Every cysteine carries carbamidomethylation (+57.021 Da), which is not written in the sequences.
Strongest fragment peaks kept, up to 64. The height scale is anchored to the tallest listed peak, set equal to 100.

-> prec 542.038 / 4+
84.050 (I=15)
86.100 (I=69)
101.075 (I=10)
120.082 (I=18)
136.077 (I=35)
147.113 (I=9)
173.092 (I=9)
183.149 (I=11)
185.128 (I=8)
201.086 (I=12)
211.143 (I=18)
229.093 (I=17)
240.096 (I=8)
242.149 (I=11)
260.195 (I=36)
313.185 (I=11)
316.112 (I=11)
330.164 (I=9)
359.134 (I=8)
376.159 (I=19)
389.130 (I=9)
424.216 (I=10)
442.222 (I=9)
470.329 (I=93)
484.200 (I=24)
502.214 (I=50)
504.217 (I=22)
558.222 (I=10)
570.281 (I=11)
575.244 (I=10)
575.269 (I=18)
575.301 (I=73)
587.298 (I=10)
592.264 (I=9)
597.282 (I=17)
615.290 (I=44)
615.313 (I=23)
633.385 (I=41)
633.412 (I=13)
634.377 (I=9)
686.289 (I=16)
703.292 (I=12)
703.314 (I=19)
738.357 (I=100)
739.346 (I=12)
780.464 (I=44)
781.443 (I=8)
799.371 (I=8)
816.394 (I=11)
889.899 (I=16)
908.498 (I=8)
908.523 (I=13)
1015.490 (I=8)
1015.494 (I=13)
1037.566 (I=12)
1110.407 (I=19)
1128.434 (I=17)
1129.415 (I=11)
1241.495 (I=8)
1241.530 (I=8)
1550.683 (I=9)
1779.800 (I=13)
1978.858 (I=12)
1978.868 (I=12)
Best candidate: NNFQAQIQALEQFYPIIK (prob. 0.90)
Mods: none
Formula: C101H153N25O28
Theoretical neutral mass: 2164.1317 Da
Marked peaks:
120.08 → immonium F
136.08 → immonium Y
147.11 → y1
229.09 → b2
260.20 → y2
313.19 → AQI internal
359.13 → b3-NH3
376.16 → b3
470.33 → y4
504.22 → b4
558.22 → b5-NH3
686.29 → b6-NH3
703.31 → b6
780.46 → y6
799.37 → b7-NH3
816.39 → b7
908.52 → y7
1015.49 → b9
1037.57 → y8

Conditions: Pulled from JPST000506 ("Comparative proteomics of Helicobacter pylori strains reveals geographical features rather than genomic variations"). Sample conditions: organism: Helicobacter pylori. Digest: trypsin.